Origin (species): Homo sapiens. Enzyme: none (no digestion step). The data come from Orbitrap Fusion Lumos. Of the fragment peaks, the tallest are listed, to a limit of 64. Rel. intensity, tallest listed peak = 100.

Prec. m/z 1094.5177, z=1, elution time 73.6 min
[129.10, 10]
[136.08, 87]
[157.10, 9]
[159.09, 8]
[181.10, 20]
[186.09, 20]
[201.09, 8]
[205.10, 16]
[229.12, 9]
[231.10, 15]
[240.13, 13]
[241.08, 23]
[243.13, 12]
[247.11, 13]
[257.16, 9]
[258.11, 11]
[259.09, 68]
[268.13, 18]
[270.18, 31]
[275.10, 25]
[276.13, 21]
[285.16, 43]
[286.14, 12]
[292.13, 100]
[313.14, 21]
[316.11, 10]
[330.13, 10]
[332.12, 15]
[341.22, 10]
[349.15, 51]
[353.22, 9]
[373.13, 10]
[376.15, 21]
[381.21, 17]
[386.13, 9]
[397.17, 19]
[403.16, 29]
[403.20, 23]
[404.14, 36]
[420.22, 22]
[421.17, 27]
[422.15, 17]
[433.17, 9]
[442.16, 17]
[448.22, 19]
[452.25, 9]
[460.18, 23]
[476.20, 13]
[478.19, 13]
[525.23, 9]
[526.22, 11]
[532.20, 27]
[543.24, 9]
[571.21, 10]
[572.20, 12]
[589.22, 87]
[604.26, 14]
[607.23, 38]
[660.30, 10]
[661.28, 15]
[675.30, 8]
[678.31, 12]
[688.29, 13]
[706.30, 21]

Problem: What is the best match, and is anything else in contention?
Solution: EEYQGVIAW [0.99]

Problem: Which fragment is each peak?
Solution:
ion	m/z
Y immonium	136.08
W immonium	159.09
y(1)	205.10
a(2)	231.10
b(2)	259.09
int(GVI)	270.18
y(2)	276.13
int(QGV)	285.16
int(GVIA)	341.22
int(YQG)	349.15
int(EYQ-H2O)	403.16
int(EYQ)	421.17
b(3)	422.15
int(YQGV)	448.22
int(EYQG)	478.19
b(4)-H2O	532.20
b(5)-H2O	589.22
b(5)	607.23
a(6)	678.31
b(6)-H2O	688.29
b(6)	706.30